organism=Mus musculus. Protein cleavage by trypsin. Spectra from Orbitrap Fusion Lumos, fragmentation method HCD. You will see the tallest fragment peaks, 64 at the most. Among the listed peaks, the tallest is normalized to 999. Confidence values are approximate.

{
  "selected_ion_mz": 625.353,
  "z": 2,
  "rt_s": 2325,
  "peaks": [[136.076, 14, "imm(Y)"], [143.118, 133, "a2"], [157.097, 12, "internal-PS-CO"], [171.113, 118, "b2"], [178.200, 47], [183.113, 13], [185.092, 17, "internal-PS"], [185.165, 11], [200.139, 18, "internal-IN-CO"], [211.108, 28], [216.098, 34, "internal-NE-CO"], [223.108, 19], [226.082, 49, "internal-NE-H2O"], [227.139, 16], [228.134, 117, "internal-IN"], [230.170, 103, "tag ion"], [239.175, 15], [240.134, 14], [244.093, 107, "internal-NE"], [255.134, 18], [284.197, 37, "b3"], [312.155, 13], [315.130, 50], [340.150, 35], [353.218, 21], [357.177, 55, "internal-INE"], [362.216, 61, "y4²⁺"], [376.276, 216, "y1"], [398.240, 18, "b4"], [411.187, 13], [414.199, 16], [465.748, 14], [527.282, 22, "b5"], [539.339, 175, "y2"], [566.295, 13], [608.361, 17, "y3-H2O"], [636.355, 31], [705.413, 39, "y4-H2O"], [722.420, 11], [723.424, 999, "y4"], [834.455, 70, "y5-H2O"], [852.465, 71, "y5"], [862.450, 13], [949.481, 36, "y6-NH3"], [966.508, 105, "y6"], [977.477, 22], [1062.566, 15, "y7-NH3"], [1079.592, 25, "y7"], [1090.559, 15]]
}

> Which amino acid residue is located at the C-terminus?
K (lysine).

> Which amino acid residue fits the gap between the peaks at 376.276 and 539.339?
The residue mass of tyrosine (Y) is 163.063, which matches the gap of 163.063.

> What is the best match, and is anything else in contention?
AVINEPSYK[TMT6plex]
P(correct): 99%

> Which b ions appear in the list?
b2, b3, b4 and b5.

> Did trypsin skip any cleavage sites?
Zero.